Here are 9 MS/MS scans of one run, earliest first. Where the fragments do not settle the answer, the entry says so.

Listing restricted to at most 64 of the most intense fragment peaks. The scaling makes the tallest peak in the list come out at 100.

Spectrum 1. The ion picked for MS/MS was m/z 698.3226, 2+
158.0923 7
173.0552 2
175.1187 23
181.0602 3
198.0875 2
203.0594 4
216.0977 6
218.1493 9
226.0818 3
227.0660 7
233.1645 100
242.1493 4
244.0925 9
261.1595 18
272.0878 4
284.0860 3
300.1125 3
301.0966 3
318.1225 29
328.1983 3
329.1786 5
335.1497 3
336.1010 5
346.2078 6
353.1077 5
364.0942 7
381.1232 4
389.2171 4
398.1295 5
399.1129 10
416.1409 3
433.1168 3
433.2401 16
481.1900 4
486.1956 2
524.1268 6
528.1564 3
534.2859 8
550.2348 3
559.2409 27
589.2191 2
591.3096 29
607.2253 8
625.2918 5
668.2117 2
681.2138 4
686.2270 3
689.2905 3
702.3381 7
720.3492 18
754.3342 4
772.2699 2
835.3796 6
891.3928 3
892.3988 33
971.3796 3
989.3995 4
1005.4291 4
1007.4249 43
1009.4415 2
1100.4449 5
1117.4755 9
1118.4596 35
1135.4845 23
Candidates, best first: {"FIQDGDEGTSQAK": "secure, 99%"}
Elemental formula: C58H90N16O24 | Bonds covered: 10 of 12 | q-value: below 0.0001 | From protein: Arginine--tRNA ligase (argS, Q5LQI6) | Position in protein: 542-554 | Order not fixed by the main ion series: F1-I2, A12-K13
Fragment annotation: 218.1493 (y2); 346.2078 (y3); 433.2401 (y4); 534.2859 (y5); 591.3096 (y6); 720.3492 (y7); 835.3796 (y8); 892.3988 (y9); 1007.4249 (y10); 1135.4845 (y11); 261.1595 (b2); 389.2171 (b3); 328.1983 (y3-H2O); 329.1786 (y3-NH3); 702.3381 (y7-H2O); 1117.4755 (y11-H2O); 1118.4596 (y11-NH3); 559.2409 (y11-H2O²⁺); 233.1645 (a2); 173.0552 (internal DG); 198.0875 (internal SQ-H2O); 216.0977 (internal SQ); 242.1493 (internal IQ); 244.0925 (internal QD); 416.1409 (internal QDGD)

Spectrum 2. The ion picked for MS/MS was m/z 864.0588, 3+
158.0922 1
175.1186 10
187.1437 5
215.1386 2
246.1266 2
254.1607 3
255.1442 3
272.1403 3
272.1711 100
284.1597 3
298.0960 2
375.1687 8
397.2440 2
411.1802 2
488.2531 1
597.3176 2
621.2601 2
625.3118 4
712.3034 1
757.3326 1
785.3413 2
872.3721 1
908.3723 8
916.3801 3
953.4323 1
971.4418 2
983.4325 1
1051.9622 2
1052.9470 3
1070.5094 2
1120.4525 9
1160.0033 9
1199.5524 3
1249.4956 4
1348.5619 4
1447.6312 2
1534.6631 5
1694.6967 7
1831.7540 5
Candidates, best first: {"TIC(cam)IHC(cam)SVVEPDTGEAYDRDPR": "secure, 99%"}
Elemental formula: C107H168N32O39S2 | Bonds covered: 11 of 21 | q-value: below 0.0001 | From protein: Glutamine synthetase (glnA, Q5LR37) | Position in protein: 85-106 | Order not fixed by the main ion series: T1-I2, P11-D20
Fragment annotation: 175.1186 (y1); 272.1711 (y2); 983.4325 (y17²⁺); 1051.9622 (y18²⁺); 215.1386 (b2); 375.1687 (b3); 488.2531 (b4); 625.3118 (b5); 785.3413 (b6); 872.3721 (b7); 971.4418 (b8); 1070.5094 (b9); 1199.5524 (b10); 1160.0033 (b20²⁺); 158.0922 (y1-NH3); 254.1607 (y2-H2O); 255.1442 (y2-NH3); 953.4323 (b8-H2O); 187.1437 (a2); 597.3176 (a5); 298.0960 (internal HC(cam)); 411.1802 (internal C(cam)IH)

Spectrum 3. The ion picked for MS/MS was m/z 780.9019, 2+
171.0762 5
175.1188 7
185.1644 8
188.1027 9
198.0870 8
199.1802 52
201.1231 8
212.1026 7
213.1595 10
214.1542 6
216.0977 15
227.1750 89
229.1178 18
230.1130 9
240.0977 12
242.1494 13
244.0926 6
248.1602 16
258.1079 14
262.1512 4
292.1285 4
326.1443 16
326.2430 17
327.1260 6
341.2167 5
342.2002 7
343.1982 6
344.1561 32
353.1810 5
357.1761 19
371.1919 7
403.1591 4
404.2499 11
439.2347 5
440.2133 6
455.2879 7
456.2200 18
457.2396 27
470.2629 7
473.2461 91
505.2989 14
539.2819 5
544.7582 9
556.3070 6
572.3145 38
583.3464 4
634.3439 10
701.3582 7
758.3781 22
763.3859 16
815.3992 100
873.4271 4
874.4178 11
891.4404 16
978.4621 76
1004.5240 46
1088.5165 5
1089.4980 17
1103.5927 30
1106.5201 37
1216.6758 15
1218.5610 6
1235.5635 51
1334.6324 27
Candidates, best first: {"ILVEQYGGEVPNSR": "secure, 99%"}
Elemental formula: C68H109N19O23 | Bonds covered: 11 of 13 | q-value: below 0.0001 | From protein: Endonuclease III (nth, Q5LMI2) | Position in protein: 99-112 | Order not fixed by the main ion series: P11-N12
Fragment annotation: 175.1188 (y1); 262.1512 (y2); 473.2461 (y4); 572.3145 (y5); 701.3582 (y6); 758.3781 (y7); 815.3992 (y8); 978.4621 (y9); 1106.5201 (y10); 1235.5635 (y11); 1334.6324 (y12); 227.1750 (b2); 326.2430 (b3); 455.2879 (b4); 583.3464 (b5); 456.2200 (y4-NH3); 1088.5165 (y10-H2O); 1089.4980 (y10-NH3); 544.7582 (y10-H2O²⁺); 199.1802 (a2); 185.1644 (internal LV-CO); 201.1231 (internal VE-CO); 212.1026 (internal PN); 213.1595 (internal LV); 229.1178 (internal VE); 230.1130 (internal EQ-CO); 240.0977 (internal EQ-H2O); 244.0926 (internal GGE); 258.1079 (internal EQ); 292.1285 (internal QY); 342.2002 (internal LVE); 357.1761 (internal VEQ); 440.2133 (internal EVPN); 470.2629 (internal LVEQ)
Probably co-isolated: NTQLVLQEETGVTK/2 at m/z 780.41, with 216.0977 (b2); 248.1602 (y2); 344.1561 (b3); 404.2499 (y4); 457.2396 (b4); 505.2989 (y5); 556.3070 (b5); 634.3439 (y6); 763.3859 (y7); 891.4404 (y8); 1004.5240 (y9); 1103.5927 (y10); 1216.6758 (y11)

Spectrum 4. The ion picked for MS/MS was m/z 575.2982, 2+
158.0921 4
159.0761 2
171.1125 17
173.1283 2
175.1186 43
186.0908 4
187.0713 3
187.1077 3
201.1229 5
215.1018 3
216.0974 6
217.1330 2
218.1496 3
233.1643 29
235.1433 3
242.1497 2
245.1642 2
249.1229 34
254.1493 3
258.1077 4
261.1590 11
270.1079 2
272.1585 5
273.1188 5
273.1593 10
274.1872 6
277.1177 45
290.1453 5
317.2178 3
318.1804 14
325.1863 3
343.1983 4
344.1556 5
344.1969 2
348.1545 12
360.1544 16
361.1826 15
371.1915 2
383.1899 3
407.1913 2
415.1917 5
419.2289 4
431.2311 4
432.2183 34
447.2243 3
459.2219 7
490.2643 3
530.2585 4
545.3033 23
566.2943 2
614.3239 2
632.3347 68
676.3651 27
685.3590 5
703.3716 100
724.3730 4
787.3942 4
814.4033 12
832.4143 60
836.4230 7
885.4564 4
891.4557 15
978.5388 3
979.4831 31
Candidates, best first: {"GLFEASLAADR": "secure, 99%"}
Elemental formula: C50H80N14O17 | Bonds covered: 9 of 10 | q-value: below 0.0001 | From protein: TRAP dicarboxylate transporter, DctP subunit, putative (SPO1721, Q5LSP4) | Position in protein: 286-296 | Order not fixed by the main ion series: G1-L2
Fragment annotation: 175.1186 (y1); 290.1453 (y2); 361.1826 (y3); 432.2183 (y4); 545.3033 (y5); 632.3347 (y6); 703.3716 (y7); 832.4143 (y8); 979.4831 (y9); 171.1125 (b2); 318.1804 (b3); 447.2243 (b4); 158.0921 (y1-NH3); 273.1188 (y2-NH3); 344.1556 (y3-NH3); 415.1917 (y4-NH3); 614.3239 (y6-H2O); 685.3590 (y7-H2O); 814.4033 (y8-H2O); 419.2289 (a4); 566.2943 (precursor-H2O²⁺); 159.0761 (internal AS); 173.1283 (internal SL-CO); 187.0713 (internal AD); 201.1229 (internal SL); 233.1643 (internal LF-CO); 249.1229 (internal FE-CO); 254.1493 (internal ASL-H2O); 258.1077 (internal AAD); 261.1590 (internal LF); 272.1585 (internal ASL); 277.1177 (internal FE); 343.1983 (internal ASLA); 348.1545 (internal FEA); 371.1915 (internal LAAD)

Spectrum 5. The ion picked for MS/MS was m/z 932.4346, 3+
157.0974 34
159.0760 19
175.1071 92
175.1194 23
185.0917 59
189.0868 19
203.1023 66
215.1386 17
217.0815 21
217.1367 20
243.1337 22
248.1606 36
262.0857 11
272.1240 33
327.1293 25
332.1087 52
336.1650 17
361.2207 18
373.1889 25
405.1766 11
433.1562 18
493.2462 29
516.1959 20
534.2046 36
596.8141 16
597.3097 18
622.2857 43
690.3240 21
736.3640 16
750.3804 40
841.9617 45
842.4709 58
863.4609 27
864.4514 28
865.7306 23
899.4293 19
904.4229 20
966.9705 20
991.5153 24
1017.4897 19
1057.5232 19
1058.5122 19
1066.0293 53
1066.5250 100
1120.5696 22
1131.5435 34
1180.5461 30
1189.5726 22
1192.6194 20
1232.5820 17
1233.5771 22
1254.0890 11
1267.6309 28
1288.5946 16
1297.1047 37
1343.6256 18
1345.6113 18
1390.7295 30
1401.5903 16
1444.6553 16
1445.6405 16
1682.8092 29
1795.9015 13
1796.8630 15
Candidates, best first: {"TTSEDMPTHLTGEQFEQLKENMTK": "secure, 99%"}
Elemental formula: C117H187N31O44S2 | Bonds covered: 15 of 23 | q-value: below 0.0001 | From protein: Poly(3-hydroxyalkanoate) polymerase (phaC, Q5LTW8) | Position in protein: 2-25 | Order not fixed by the main ion series: S3-D5, T11-Q14, N21-M22, T23-K24
Fragment annotation: 248.1606 (y2); 493.2462 (y4); 622.2857 (y5); 750.3804 (y6); 863.4609 (y7); 991.5153 (y8); 1120.5696 (y9); 1267.6309 (y10); 1682.8092 (y14); 1795.9015 (y15); 966.9705 (y16²⁺); 1017.4897 (y17²⁺); 1066.0293 (y18²⁺); 1131.5435 (y19²⁺); 1297.1047 (y22²⁺); 203.1023 (b2); 534.2046 (b5); 1057.5232 (y18-NH3²⁺); 1180.5461 (y20-NH3²⁺); 1288.5946 (y22-NH3²⁺); 185.0917 (b2-H2O); 272.1240 (b3-H2O); 516.1959 (b5-H2O); 175.1071 (a2); 159.0760 (internal TG); 189.0868 (internal TS); 215.1386 (internal LT); 217.0815 (internal SE); 332.1087 (internal SED); 336.1650 (internal PTH); 405.1766 (internal EQF); 433.1562 (internal TSED); 1066.5250 (y18²⁺ 13C)

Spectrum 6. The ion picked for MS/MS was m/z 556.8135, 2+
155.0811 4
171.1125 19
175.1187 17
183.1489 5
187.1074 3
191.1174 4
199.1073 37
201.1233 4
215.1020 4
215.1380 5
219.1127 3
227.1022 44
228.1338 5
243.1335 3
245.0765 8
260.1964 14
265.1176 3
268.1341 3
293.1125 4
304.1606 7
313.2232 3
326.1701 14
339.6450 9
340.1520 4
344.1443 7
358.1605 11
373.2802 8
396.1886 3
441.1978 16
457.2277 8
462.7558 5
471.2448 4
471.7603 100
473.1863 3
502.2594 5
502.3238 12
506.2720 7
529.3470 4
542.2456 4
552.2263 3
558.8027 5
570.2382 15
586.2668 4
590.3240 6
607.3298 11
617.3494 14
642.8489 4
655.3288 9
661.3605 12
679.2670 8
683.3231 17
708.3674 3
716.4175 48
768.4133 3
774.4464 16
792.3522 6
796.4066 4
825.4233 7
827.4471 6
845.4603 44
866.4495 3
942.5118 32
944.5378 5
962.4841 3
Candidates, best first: {"AVPEVDELLK": "secure, 99%"}
Elemental formula: C50H85N11O17 | Bonds covered: 7 of 9 | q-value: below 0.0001 | From protein: 27 kDa outer membrane protein, putative (SPO2591, Q5LQA2) | Position in protein: 113-122 | Order not fixed by the main ion series: A1-V2, L9-K10
Fragment annotation: 260.1964 (y2); 373.2802 (y3); 502.3238 (y4); 617.3494 (y5); 716.4175 (y6); 845.4603 (y7); 942.5118 (y8); 471.7603 (y8²⁺); 171.1125 (b2); 827.4471 (y7-H2O); 462.7558 (y8-H2O²⁺); 187.1074 (internal VD-CO); 199.1073 (internal PE-CO); 215.1020 (internal VD); 215.1380 (internal EL-CO); 227.1022 (internal PE); 243.1335 (internal EL); 245.0765 (internal DE); 326.1701 (internal VPE); 340.1520 (internal DEL-H2O); 344.1443 (internal EVD); 358.1605 (internal DEL); 441.1978 (internal PEVD); 457.2277 (internal VDEL); 471.2448 (internal DELL); 473.1863 (internal EVDE); 570.2382 (internal PEVDE); 683.3231 (internal PEVDEL)

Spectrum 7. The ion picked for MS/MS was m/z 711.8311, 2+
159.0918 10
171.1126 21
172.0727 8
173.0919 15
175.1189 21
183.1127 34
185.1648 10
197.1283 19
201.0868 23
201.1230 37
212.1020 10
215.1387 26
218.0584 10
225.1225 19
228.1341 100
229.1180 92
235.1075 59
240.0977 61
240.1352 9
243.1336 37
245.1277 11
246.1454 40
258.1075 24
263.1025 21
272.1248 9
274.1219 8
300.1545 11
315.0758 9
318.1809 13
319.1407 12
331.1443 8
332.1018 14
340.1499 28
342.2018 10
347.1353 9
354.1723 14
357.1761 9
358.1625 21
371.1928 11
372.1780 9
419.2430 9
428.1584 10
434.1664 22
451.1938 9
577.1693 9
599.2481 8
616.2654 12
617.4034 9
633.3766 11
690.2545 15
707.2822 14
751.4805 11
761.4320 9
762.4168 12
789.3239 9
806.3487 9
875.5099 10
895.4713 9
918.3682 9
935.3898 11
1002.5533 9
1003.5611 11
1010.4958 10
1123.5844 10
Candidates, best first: {"DFNGC(cam)LVELEQV": "secure, 99%"}
Elemental formula: C61H95N15O22S | Bonds covered: 6 of 11 | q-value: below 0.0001 | From protein: methylmalonyl-CoA epimerase (SPO0932, Q5LUX0) | Position in protein: 125-136 | Order not fixed by the main ion series: D1-F2, N3-G4, C5-L6, L9-E10, Q11-V12
Fragment annotation: 246.1454 (y2); 263.1025 (b2); 434.1664 (b4); 707.2822 (b6); 806.3487 (b7); 935.3898 (b8); 228.1341 (y2-H2O); 229.1180 (y2-NH3); 357.1761 (y3-H2O); 358.1625 (y3-NH3); 577.1693 (b5-NH3); 690.2545 (b6-NH3); 789.3239 (b7-NH3); 918.3682 (b8-NH3); 235.1075 (a2); 319.1407 (internal FNG); 331.1443 (internal GC(cam)L); 332.1018 (internal NGC(cam)); 342.2018 (internal LVE); 371.1928 (internal LEQ); 372.1780 (internal ELE)

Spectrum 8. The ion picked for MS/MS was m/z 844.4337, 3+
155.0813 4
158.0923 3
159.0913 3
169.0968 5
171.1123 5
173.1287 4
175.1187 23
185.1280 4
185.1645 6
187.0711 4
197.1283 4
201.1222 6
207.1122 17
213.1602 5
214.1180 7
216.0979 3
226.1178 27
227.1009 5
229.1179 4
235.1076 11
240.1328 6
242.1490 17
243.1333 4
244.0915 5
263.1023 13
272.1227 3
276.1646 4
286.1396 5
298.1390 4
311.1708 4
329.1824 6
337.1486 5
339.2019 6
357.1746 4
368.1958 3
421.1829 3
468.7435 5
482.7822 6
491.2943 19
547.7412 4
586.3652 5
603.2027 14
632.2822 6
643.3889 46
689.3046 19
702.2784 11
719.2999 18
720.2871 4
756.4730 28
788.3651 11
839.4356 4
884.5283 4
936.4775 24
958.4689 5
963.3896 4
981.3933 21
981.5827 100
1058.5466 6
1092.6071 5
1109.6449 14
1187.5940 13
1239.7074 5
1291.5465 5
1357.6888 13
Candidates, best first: {"QGFDDGVFDLAGSLQPQLGGGILAR": "probable, 90%"}
Elemental formula: C112H175N31O36 | Bonds covered: 9 of 24 | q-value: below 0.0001 | From protein: YCII-related domain-containing protein (SPO1901, Q5LS68) | Position in protein: 28-52 | Order not fixed by the main ion series: Q1-V7, F8-D9, L10-L14, G20-A24
Fragment annotation: 175.1187 (y1); 586.3652 (y6); 643.3889 (y7); 756.4730 (y8); 884.5283 (y9); 981.5827 (y10); 491.2943 (y10²⁺); 1109.6449 (y11); 719.2999 (b7); 981.3933 (b9); 482.7822 (y10-NH3²⁺); 1092.6071 (y11-NH3); 603.2027 (b6-NH3); 702.2784 (b7-NH3); 963.3896 (b9-H2O); 1291.5465 (b13-H2O); 158.0923 (a2); 171.1123 (internal LG); 173.1287 (internal SL-CO); 185.1280 (internal LA); 201.1222 (internal SL); 216.0979 (internal AGS); 226.1178 (internal QP); 229.1179 (internal DL); 235.1076 (internal FD-CO); 242.1490 (internal LQ); 263.1023 (internal FD); 272.1227 (internal DGV); 311.1708 (internal SLQ-H2O); 329.1824 (internal SLQ); 339.2019 (internal LQP); 357.1746 (internal DLAG)

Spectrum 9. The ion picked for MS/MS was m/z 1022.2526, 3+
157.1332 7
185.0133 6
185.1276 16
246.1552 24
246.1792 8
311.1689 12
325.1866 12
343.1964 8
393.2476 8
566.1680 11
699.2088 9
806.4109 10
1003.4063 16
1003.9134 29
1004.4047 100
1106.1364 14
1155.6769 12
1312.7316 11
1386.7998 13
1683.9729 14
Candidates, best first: {"AIASVADGAVVGSAIVGQIGAGKPVAEVLAFVK": "uncertain, 60%"}
Fragment annotation: 246.1792 (y2); 393.2476 (y3); 1683.9729 (y17); 185.1276 (b2); 343.1964 (b4); 325.1866 (b4-H2O); 157.1332 (a2)

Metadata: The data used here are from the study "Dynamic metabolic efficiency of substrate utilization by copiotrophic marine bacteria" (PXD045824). Species listed for the study: Alteromonas macleodii and Ruegeria pomeroyi DSS-3. The sample: strain: DSS-3; material: cells; medium: acetate. Proteins were proteolysed with trypsin. Tandem mass spectra were obtained on Orbitrap Fusion.